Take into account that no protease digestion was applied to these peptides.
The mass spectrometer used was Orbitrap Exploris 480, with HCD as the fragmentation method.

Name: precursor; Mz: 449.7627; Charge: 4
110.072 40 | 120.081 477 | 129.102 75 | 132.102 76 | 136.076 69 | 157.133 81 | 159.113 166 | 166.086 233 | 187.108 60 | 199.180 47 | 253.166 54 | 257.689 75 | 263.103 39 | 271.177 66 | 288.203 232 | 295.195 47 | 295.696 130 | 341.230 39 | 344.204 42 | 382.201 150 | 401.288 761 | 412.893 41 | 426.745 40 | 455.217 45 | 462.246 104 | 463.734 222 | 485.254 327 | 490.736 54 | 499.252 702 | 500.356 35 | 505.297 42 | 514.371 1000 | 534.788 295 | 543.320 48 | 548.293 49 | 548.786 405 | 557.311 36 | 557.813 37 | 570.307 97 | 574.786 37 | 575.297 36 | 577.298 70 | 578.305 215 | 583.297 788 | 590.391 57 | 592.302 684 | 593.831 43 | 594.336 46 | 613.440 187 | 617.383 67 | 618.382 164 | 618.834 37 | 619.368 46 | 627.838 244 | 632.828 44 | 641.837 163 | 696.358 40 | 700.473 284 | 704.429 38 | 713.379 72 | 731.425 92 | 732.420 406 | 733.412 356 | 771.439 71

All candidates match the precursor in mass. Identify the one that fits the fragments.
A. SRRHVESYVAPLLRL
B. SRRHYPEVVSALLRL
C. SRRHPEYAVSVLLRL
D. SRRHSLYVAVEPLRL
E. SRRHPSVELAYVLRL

Answer: C
Looking at matched b and y ions, we get 6 for A, 7 for B, 13 for C, 3 for D and 4 for E.

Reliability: confident, 99%
Annotated peaks: y1 = 132.102 | y2 = 288.203 | y3 = 401.288 | y4 = 514.371 | y4 2+ = 257.689 | y5 = 613.440 | y6 = 700.473 | b6 2+ = 382.201 | b7 2+ = 463.734 | b8 2+ = 499.252 | b9 2+ = 548.786 | b10 2+ = 592.302 | b11 2+ = 641.837 | y2-NH3 = 271.177 | b7-NH3 2+ = 455.217 | b8-NH3 2+ = 490.736 | b10-H2O 2+ = 583.297 | b11-H2O 2+ = 632.828 | VS-CO internal = 159.113 | VS internal = 187.108 | immonium H = 110.072 | immonium Y = 136.076